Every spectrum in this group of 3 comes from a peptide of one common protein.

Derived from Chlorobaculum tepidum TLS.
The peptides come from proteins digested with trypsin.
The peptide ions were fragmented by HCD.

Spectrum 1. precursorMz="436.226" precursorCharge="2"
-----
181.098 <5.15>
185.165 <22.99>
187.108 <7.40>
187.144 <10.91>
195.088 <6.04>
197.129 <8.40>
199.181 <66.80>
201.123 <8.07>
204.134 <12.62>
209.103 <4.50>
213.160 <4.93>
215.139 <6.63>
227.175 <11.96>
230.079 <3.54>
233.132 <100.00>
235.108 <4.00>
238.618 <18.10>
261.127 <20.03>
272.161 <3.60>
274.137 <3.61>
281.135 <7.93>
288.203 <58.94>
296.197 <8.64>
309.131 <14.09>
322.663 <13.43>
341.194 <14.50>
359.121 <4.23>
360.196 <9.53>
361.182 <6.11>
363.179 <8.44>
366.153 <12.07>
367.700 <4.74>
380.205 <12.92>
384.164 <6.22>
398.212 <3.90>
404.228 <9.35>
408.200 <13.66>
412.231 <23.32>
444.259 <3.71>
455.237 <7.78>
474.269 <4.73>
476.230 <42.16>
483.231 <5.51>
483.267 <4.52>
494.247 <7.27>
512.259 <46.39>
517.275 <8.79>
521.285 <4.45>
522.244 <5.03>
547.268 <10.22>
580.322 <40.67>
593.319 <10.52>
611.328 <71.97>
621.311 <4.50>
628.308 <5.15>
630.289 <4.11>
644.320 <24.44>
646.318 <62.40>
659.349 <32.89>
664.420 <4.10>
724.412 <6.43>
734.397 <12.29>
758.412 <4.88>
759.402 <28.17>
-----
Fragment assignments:
ion	m/z
y2	204.134
y3	341.194
y4	398.212
y5	455.237
y6	512.259
y7	611.328
y8	724.412
b2	261.127
b3	360.196
y2-NH3	187.108
y4-H2O	380.205
b2-CH4SO	197.129
b3-CH4SO	296.197
a2	233.132
prec-CH4SO++	404.228
int GGGH	309.131
Best match: M[Oxidation]IVGGGHGK
Match probability: 99%
Could also be: -

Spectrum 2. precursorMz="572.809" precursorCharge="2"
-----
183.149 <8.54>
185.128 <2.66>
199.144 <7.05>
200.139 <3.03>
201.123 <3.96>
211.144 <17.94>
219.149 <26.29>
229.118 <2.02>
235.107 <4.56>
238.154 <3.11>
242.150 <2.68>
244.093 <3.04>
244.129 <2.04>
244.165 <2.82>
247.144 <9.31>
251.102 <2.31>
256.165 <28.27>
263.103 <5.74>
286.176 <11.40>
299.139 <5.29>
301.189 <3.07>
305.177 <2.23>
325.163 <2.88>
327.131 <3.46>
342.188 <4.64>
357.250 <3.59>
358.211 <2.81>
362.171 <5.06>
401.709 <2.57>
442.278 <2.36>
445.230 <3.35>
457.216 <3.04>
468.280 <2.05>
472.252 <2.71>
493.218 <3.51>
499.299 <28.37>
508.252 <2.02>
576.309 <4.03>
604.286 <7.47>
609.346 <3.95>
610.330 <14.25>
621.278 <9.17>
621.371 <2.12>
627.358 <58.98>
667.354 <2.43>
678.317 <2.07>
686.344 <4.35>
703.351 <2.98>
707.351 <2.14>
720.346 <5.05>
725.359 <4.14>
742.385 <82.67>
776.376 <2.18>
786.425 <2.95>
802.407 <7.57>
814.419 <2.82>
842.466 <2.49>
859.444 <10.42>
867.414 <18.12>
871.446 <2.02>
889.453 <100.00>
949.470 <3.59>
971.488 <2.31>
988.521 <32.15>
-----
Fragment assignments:
ion	m/z
y3	286.176
y4	442.278
y5	499.299
y6	627.358
y7	742.385
y8	889.453
y8++	445.230
y9	988.521
b3	256.165
b8	859.444
y6-NH3	610.330
y7-NH3	725.359
y8-H2O	871.446
y9-NH3	971.488
b3-H2O	238.154
int PI-CO	183.149
int VV	199.144
int PI	211.144
int VF-CO	219.149
int FD-CO	235.107
int DQ	244.093
int VF	247.144
int FD	263.103
int QGR	342.188
int VFD	362.171
int DQGR	457.216
Best match: GVVFDQGRPIG
Match probability: 99%
Could also be: -

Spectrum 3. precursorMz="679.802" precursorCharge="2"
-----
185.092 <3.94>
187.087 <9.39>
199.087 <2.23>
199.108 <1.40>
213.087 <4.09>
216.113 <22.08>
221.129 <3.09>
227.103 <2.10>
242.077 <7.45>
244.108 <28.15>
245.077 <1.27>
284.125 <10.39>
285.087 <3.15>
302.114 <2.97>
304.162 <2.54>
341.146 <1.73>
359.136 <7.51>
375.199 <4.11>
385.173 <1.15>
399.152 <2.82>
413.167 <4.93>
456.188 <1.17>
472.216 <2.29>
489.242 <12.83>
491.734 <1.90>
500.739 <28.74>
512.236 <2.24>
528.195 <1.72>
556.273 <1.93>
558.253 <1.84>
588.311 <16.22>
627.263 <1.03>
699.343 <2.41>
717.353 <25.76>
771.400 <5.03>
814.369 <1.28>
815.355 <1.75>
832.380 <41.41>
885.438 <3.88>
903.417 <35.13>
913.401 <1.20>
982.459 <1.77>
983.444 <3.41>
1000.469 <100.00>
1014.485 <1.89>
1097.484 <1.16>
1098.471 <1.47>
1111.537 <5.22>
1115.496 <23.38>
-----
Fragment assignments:
ion	m/z
y2	304.162
y3	375.199
y4	489.242
y5	588.311
y6	717.353
y7	832.380
y8	903.417
y9	1000.469
y9++	500.739
y10	1115.496
y10++	558.253
b2	244.108
b3	359.136
b4	456.188
y4-NH3	472.216
y6-H2O	699.343
y7-H2O	814.369
y7-NH3	815.355
y9-H2O	982.459
y9-NH3	983.444
y9-H2O++	491.734
y10-H2O	1097.484
y10-NH3	1098.471
a2	216.113
int DP-CO	185.092
int DP	213.087
int DE	245.077
int DPA	284.125
int WD	302.114
int DPAD	399.152
int PADE	413.167
int PADEV	512.236
Best match: GWDPADEVNAER
Match probability: 99%
Could also be: -

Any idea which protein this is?
Ysc84 actin-binding domain-containing protein (CT2216, Q8KAE7).

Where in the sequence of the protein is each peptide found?
GWDPADEVNAER (39-50), MIVGGGHGK (84-92), GVVFDQGRPIG (93-103).

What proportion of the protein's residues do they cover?
In residues: 32 of 193, or 17%.